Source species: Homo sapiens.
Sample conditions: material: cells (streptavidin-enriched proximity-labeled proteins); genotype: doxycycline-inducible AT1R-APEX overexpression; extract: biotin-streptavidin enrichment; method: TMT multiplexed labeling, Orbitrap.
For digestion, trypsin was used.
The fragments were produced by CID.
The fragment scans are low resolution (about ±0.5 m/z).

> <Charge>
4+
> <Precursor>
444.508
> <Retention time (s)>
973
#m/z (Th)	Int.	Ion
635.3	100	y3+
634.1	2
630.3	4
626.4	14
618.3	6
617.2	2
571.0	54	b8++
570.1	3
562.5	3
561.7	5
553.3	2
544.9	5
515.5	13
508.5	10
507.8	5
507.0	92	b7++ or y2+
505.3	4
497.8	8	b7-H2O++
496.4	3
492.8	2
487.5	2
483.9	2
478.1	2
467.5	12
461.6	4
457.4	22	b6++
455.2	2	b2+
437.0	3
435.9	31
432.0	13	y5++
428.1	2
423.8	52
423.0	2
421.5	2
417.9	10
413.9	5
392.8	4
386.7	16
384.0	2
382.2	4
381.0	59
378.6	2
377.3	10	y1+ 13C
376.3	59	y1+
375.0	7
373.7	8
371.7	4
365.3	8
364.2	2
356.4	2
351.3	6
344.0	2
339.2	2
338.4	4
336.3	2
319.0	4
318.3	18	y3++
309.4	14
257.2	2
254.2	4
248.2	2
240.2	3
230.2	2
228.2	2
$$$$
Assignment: (+229.16)-KPDTIEVQQMK(+229.16)
Match probability: 70%
Close rivals: K(+229.16)PDTIEVQQMK(+229.16) 20%
Measured neutral mass: 1774.003 Da